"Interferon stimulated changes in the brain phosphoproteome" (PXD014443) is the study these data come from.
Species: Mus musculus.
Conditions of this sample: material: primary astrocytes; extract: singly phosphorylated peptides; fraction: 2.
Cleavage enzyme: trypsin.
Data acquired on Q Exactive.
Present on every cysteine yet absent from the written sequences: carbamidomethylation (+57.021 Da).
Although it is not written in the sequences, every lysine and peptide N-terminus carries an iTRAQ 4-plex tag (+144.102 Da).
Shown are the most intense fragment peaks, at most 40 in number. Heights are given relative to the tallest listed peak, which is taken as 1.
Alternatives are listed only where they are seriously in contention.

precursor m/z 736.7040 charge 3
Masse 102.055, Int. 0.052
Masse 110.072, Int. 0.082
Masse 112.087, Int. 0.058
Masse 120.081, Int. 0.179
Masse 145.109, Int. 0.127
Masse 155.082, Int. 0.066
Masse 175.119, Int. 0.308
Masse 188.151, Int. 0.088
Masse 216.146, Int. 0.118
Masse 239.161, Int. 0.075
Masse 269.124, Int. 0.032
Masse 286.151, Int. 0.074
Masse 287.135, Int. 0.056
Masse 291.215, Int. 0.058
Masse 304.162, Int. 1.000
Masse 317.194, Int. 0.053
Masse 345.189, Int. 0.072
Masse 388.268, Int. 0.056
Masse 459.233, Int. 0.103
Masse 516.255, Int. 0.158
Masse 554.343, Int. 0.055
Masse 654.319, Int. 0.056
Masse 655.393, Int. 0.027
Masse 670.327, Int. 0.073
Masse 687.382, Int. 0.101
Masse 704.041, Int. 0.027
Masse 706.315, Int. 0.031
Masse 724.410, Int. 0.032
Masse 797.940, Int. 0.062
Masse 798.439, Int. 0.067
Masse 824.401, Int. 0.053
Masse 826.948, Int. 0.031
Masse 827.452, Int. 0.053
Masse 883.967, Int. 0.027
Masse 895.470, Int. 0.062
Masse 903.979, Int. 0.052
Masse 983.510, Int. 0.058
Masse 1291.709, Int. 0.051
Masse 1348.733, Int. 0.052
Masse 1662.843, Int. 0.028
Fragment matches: 175.119 -> y1, 304.162 -> y2, 216.146 -> b1, 345.189 -> b2, 459.233 -> b3, 516.255 -> b4, 670.327 -> b6, 824.401 -> b8, 286.151 -> y2-H2O, 287.135 -> y2-NH3, 706.315 -> y6-H3PO4, 797.940 -> y15-H3PO4 2+, 903.979 -> b17-H3PO4 2+, 188.151 -> a1, 317.194 -> a2, 704.041 -> precursor-H3PO4 3+, 155.082 -> internal GP, 269.124 -> internal NGP, 102.055 -> immonium E, 112.087 -> immonium R-NH3, 120.081 -> immonium F, 145.109 -> intact tag, 798.439 -> y15-H3PO4 2+ iso1
Plausible peptides:
* AENGPGPGVLVLRAS(+79.97)FDER | near certain
Mods: phosphorylation on S15
Molecular formula: C90[13C]3H151N27[15N]O32P
Calculated monoisotopic mass: 2207.0858 Da
Precursor mass error: +2.0 ppm
Explained intensity: 76%
Bonds covered: 8 of 18
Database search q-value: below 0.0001
Species: Mus musculus